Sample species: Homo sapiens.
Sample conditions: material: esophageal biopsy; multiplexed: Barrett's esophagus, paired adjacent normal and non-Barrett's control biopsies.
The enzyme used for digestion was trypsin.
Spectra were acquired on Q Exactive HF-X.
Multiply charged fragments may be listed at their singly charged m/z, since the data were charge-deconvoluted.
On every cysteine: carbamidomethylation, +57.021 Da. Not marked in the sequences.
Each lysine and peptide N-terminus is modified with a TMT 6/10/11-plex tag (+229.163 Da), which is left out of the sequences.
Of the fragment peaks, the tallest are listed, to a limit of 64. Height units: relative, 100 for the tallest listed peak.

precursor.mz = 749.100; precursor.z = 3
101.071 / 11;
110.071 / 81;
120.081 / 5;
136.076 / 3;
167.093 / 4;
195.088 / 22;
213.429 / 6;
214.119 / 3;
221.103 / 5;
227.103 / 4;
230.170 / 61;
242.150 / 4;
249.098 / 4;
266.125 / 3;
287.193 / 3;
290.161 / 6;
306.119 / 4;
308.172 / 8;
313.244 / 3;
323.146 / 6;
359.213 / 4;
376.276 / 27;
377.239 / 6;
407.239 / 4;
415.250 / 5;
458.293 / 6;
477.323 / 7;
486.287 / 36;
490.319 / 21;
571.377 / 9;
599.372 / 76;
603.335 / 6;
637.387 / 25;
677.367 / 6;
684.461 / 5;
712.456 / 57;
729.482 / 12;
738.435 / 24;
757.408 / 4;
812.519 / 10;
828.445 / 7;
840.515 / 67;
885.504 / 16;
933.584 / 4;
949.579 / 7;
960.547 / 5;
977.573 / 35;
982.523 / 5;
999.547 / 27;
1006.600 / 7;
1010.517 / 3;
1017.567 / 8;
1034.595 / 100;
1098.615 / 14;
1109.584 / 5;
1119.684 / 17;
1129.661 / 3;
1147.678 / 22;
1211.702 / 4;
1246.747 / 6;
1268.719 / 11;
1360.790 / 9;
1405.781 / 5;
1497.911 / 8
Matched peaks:
Q immonium 101.071
H immonium 110.071
F immonium 120.081
HG-CO internal 167.093
HG internal 195.088
VN internal 214.119
tag ion 230.170
LQ internal 242.150
QH internal 266.125
b1+ 287.193
HGL internal 308.172
QHG internal 323.146
y1+ 376.276
HGLV internal 407.239
b3+ 415.250
a4+ 458.293
b4+ 486.287
y2+ 490.319
a5+ 571.377
b5+ 599.372
y3+ 637.387
a6+ 684.461
b6+ 712.456
y4+ 738.435
a7+ 812.519
b7+ 840.515
y5+ 885.504
a8+ 949.579
b8-NH3+ 960.547
b8+ 977.573
y6-NH3+ 982.523
y6+ 999.547
a9+ 1006.600
b9-NH3+ 1017.567
b9+ 1034.595
y7+ 1098.615
a10+ 1119.684
b10-H2O+ 1129.661
b10+ 1147.678
y8+ 1211.702
b11+ 1246.747
y9+ 1268.719
b12+ 1360.790
y10+ 1405.781
Best candidate: GAGALLQHGLVNFTFNK
Posterior probability: 99%
Modified residues: only the fixed ones; Intensity explained: 89%; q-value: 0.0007; Taxon: Homo sapiens; Order not fixed by the main ion series: A2-G3